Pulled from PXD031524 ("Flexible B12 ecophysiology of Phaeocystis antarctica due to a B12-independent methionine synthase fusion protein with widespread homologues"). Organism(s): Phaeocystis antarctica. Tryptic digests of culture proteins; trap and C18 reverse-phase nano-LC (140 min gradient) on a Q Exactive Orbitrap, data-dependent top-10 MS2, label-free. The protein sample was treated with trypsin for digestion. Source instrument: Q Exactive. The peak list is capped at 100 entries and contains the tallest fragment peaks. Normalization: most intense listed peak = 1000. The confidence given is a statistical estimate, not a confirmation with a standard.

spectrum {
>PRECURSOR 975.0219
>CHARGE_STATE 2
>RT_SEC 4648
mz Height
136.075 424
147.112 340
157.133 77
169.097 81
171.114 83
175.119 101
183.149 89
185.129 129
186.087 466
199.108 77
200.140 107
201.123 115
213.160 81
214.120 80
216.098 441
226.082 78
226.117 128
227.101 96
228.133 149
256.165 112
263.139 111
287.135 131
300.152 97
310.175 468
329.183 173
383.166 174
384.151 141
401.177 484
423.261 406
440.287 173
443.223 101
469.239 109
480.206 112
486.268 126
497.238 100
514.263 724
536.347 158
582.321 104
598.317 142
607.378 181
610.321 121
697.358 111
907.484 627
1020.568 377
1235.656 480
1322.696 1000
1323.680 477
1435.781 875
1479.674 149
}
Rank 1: ANTNILSSQLGQDAIIYK
Est. probability: 0.99
Alternatives: none in contention
PTMs: none
Elemental formula: C85H141N23O29
Monoisotopic mass: 1948.0266 Da
Error: +1.4 ppm
Intensity explained: 80%
From protein: Uncharacterized protein (PANT1444_LOCUS8085, A0A7S0HFC4)
Residues: 117-134
Labelled peaks: 136.075 -> Y immonium, 147.112 -> y1+, 157.133 -> int(AI-CO), 171.114 -> int(LG), 185.129 -> int(AI), 186.087 -> b2+, 200.140 -> int(NI-CO), 201.123 -> int(LS), 216.098 -> int(NT), 228.133 -> int(NI), 287.135 -> b3+, 300.152 -> int(DAI), 310.175 -> y2+, 329.183 -> int(TNI), 383.166 -> b4-H2O+, 384.151 -> b4-NH3+, 401.177 -> b4+, 423.261 -> y3+, 443.223 -> int(NTNI), 486.268 -> a5+, 497.238 -> b5-NH3+, 514.263 -> b5+, 536.347 -> y4+, 607.378 -> y5+, 610.321 -> b6-NH3+, 697.358 -> b7-NH3+, 907.484 -> y8+, 1020.568 -> y9+, 1235.656 -> y11+, 1322.696 -> y12+, 1435.781 -> y13+